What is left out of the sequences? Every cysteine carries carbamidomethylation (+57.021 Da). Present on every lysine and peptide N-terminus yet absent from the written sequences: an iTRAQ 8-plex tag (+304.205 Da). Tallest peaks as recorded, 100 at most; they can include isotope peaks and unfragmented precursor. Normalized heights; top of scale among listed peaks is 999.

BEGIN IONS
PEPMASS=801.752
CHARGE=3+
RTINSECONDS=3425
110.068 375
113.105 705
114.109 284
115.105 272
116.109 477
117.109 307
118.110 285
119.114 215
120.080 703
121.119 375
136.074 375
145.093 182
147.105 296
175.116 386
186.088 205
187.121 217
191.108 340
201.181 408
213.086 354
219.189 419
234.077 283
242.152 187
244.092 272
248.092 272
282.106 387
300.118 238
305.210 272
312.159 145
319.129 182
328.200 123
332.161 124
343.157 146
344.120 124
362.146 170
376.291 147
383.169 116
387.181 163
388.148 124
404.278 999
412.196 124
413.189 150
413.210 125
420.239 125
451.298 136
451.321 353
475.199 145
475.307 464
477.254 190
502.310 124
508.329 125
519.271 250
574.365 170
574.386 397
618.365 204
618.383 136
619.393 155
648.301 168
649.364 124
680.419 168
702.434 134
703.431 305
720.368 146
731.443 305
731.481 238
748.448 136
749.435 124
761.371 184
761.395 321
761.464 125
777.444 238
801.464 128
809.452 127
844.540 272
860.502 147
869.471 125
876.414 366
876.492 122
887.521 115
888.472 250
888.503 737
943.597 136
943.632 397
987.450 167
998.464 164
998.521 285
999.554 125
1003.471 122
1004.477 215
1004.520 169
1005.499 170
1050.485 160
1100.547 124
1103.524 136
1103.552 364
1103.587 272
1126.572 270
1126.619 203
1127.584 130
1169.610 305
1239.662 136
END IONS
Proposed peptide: VAVEGQPDSIVQDIENMVR
Conf.: 0.99
Elemental formula: C95[13C]7H171N28[15N]O35S
Calculated mass: 2402.2418 Da
Share of listed intensity explained: 40%
Bond coverage: 12 of 18
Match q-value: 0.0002
Residues the ladder does not order: G5-Q6, P7-I10, N16-V18
Matched peaks:
- b1, 404.278
- b6, 888.503
- reporter, 113.105
- reporter, 116.109
- b2, 475.307
- b3, 574.386
- int PDS-H2O, 282.106
- y1, 175.116
- reporter, 121.119
- y7, 876.414
- y9, 1103.552
- y6, 761.395
- reporter, 117.109
- b4, 703.431
- b9-H2O, 1169.610
- reporter, 118.110
- reporter, 114.109
- reporter, 115.105
- whole tag, 305.210
- y4, 519.271
- int PDS, 300.118
- reporter, 119.114
- y8, 1004.477
- y5, 648.301
- y8-NH3, 987.450
- a1, 376.291
- int VQD, 343.157

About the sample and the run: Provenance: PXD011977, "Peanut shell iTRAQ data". Sample source (organism): Arachis hypogaea. Experimental condition: run type: fraction series; material: shell; extract: high-pH reversed-phase peptide fraction; itraq channels: mixed treatment conditions. Protein cleavage by trypsin. The data come from TripleTOF 5600.